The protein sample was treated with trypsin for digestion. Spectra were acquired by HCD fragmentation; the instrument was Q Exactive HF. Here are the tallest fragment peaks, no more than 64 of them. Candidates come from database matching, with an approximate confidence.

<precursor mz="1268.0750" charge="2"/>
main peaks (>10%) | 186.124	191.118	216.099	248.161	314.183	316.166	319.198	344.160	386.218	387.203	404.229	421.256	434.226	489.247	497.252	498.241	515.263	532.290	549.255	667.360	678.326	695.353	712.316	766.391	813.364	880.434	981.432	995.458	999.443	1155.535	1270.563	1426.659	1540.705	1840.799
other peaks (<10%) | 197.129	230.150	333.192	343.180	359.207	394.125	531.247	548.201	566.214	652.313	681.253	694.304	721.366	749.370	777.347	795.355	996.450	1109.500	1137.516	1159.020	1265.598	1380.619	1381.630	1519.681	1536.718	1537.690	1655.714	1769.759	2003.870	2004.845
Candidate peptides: {"AFK[Carbamidomethyl]QYANDNGVDGVWTYDDATK": "90%"}
Mods: carbamidomethylation on K3 | Chemical formula: C112H159N29O39 | Theoretical neutral mass: 2534.1350 Da | Explained intensity: 75% | Protein: Immunoglobulin G-binding protein G (spg, P06654) | Order taken from the database: A1-F2, G10-V11, G13-V14, T21-K22
Matched peaks:
a2: 191.118
y2-H2O: 230.150
y2: 248.161
K[Carbamidomethyl]Q internal: 314.183
y3: 319.198
FK[Carbamidomethyl] internal: 333.192
GVW internal: 343.180
b3-H2O: 386.218
b3-NH3: 387.203
YDD internal: 394.125
b3: 404.229
y4: 434.226
b4-NH3: 515.263
y5-H2O: 531.247
b4: 532.290
y5: 549.255
a5: 667.360
b5-NH3: 678.326
y6-H2O: 694.304
b5: 695.353
y6: 712.316
b6-NH3: 749.370
b6: 766.391
y7-H2O: 795.355
y7: 813.364
b7: 880.434
y8-H2O: 981.432
b8: 995.458
y8: 999.443
b9: 1109.500
y10-H2O: 1137.516
y10: 1155.535
y20²⁺: 1159.020
b11: 1265.598
y11: 1270.563
b12: 1380.619
b12 iso1: 1381.630
y13: 1426.659
b14-NH3: 1519.681
b14: 1536.718
y14: 1540.705
y15: 1655.714
y16: 1769.759
y17: 1840.799
y18: 2003.870